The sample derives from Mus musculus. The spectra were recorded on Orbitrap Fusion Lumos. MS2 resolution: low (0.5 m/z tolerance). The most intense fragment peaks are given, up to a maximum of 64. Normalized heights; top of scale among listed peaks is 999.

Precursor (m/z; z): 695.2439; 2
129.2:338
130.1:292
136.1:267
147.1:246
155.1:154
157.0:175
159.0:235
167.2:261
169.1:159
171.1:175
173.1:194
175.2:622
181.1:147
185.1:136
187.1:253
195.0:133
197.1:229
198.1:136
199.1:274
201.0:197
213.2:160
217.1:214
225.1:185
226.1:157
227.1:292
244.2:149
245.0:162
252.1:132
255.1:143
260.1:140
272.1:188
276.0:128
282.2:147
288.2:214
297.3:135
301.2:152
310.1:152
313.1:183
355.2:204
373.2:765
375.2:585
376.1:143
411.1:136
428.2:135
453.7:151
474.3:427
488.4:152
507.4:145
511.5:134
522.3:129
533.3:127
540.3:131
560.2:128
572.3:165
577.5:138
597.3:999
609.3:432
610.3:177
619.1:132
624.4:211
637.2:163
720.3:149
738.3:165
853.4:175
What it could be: {"DVS(ph)GMFTTES(ph)R": 0.70, "DVS(ph)GMFTT(ph)ESR": 0.20}
The peaks do not settle the modification site.
Taxon: Mus musculus
Peaks accounted for (best match):
  373.2 y3-98
  175.2 y1
  474.3 y4-98
  187.1 a2
  197.1 b2-18
  853.4 y7-98
  572.3 y4
  244.2 y2-98
  720.3 b7-98
  411.1 a4 or y6^2